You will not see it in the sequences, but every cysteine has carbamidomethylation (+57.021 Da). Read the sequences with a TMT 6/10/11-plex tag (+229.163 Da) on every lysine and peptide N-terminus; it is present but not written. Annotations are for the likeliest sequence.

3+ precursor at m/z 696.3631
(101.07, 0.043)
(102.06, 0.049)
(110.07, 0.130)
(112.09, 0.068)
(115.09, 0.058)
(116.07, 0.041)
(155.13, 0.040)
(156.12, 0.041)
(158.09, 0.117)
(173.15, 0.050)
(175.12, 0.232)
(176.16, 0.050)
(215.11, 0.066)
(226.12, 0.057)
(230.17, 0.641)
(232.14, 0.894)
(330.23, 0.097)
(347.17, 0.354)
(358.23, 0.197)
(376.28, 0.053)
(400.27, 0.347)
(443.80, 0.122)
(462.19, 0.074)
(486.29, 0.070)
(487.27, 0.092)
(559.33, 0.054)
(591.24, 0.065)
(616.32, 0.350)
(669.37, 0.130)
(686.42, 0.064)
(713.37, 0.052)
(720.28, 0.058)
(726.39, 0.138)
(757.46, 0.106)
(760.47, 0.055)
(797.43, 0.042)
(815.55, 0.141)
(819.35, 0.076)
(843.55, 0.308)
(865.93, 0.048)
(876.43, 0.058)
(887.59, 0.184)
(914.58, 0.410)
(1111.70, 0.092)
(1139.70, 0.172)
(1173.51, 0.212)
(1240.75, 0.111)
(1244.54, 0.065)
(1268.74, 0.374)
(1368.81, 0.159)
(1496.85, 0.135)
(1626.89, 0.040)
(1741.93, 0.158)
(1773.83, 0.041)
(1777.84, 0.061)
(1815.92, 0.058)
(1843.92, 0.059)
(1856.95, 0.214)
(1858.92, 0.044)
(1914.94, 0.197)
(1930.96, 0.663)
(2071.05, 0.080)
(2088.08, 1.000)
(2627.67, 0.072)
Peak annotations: 101.07 imm. Q; 102.06 imm. E; 112.09 imm. R-NH3; 158.09 y1-NH3; 175.12 y1; 215.11 y2-NH3; 230.17 intact tag; 232.14 y2; 330.23 a1; 347.17 y3; 358.23 b1; 462.19 y4; 486.29 b2; 591.24 y5; 720.28 y6; 815.55 a3; 819.35 y7; 843.55 b3; 914.58 b4; 1111.70 a6; 1139.70 b6; 1173.51 y10; 1240.75 a7; 1244.54 y11; 1268.74 b7; 1496.85 b9
Likeliest peptide: QQKAPQEVEEDDGR
ID confidence: 0.99
Other possibilities: -
Chemical formula: C81[13C]8H145N23[15N]2O32 | Error: -1.0 ppm | Intensity explained: 50% | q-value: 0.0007 | Source protein: Transforming acidic coiled-coil-containing protein 3 (TACC3, Q9Y6A5) | Neutral mass: 2086.067 Da | Order not shown by the fragments: P5-Q6

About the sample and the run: The sample was prepared from Homo sapiens. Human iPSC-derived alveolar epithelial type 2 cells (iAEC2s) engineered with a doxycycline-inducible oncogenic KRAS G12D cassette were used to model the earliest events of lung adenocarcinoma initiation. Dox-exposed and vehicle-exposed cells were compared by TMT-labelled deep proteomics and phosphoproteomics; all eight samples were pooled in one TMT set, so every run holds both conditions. Recorded for this sample: strain: iPSC line with NKX2-1 GFP and SFTPC tdTomato reporters; material: iPSC-derived alveolar epithelial type 2 cells; genotype: doxycycline-inducible KRAS G12D in AAVS1; extract: whole proteome; tmt mix: doxycycline vs vehicle. Digestion: trypsin. The mass spectrometer used for acquisition was Q Exactive HF-X. Fragment peaks have been charge-reduced to 1+ wherever their charge could be determined.